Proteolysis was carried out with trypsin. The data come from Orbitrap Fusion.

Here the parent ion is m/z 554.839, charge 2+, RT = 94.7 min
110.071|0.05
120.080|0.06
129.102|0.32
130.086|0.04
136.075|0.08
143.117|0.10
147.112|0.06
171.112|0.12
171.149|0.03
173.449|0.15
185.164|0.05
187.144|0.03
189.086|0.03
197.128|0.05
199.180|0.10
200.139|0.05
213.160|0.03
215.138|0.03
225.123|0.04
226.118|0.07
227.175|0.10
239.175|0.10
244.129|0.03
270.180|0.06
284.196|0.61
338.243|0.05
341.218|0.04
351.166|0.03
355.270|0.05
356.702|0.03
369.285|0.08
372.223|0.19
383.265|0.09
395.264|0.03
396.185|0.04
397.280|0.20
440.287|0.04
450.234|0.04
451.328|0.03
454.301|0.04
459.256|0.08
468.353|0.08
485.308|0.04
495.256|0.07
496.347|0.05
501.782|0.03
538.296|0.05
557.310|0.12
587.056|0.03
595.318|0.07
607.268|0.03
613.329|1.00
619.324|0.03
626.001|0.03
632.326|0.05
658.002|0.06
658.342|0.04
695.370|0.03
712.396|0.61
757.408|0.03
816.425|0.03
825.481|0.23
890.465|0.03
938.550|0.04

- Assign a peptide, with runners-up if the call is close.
  GLLLVGPPGTGK
Assignment confidence: confident

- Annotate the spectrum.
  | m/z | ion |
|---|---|
| 129.102 | y1-H2O |
| 130.086 | y1-NH3 |
| 143.117 | a2 |
| 147.112 | y1 |
| 171.112 | b2 |
| 185.164 | LV-CO internal |
| 199.180 | LL-CO internal |
| 213.160 | LV internal |
| 227.175 | LL internal |
| 270.180 | LVG internal |
| 284.196 | b3 |
| 356.702 | y8++ |
| 369.285 | a4 |
| 383.265 | LLVG internal |
| 397.280 | b4 |
| 459.256 | y5 |
| 468.353 | a5 |
| 496.347 | b5 |
| 538.296 | y6-H2O |
| 595.318 | y7-H2O |
| 613.329 | y7 |
| 695.370 | y8-NH3 |
| 712.396 | y8 |
| 825.481 | y9 |

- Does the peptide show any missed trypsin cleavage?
  No.

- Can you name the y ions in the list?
  y1, y5, y7, y8 and y9.

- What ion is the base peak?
  m/z 613.329 corresponds to y7, i.e. the last 7 residues (GPPGTGK), charge 1+.

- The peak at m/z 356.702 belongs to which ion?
  m/z 356.702: y8++, the last 8 residues (VGPPGTGK), charge 2+.